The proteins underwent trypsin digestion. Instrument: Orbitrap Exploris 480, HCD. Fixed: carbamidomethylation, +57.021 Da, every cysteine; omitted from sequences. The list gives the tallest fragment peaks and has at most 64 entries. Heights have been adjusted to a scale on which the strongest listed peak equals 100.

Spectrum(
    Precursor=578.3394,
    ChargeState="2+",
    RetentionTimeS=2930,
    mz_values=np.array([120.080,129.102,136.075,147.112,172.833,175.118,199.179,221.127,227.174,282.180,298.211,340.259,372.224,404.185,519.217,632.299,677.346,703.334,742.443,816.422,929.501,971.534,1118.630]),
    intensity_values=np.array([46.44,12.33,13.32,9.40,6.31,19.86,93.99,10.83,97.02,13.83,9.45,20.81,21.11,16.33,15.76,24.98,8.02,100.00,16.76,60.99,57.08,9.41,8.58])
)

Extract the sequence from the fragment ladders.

A neutral mass of 1154.664 Da follows from the precursor at m/z 578.3394 with charge 2+.

y ions in order from the C-terminus, measured from water plus a proton (19.018):
y1 175.118: +156.100 = R
y3 404.185: +229.067 = a gap, perhaps D + N
y4 519.217: +115.032 = D
y5 632.299: +113.082 = L/I
y6 703.334: +71.035 = A
y7 816.422: +113.088 = L/I
y8 929.501: +113.079 = L/I
The whole peptide (MH+) lies 226.17 above the last y ion, matching tentatively L/I + L/I

Series: b; read from: N-terminus; start: a proton (1.007):
b2 227.174: +226.167 = tentatively L/I + L/I
b3 340.259: +113.085 = L/I

Combined: [226.167]LLALD[229.067]R. These steps give only the mass of each gap. L is written for L/I.

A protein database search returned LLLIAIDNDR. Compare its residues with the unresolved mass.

LL weighs 226.168, for the gap of 226.167.
ND weighs 229.070, for the gap of 229.067.
Its calculated mass is 1154.666 Da, and the precursor gives 1154.664.

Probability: 99%
Fragment ions:
175.12,y1
404.19,y3
519.22,y4
632.30,y5
703.33,y6
816.42,y7
929.50,y8
227.17,b2
340.26,b3
199.18,a2
298.21,LIA internal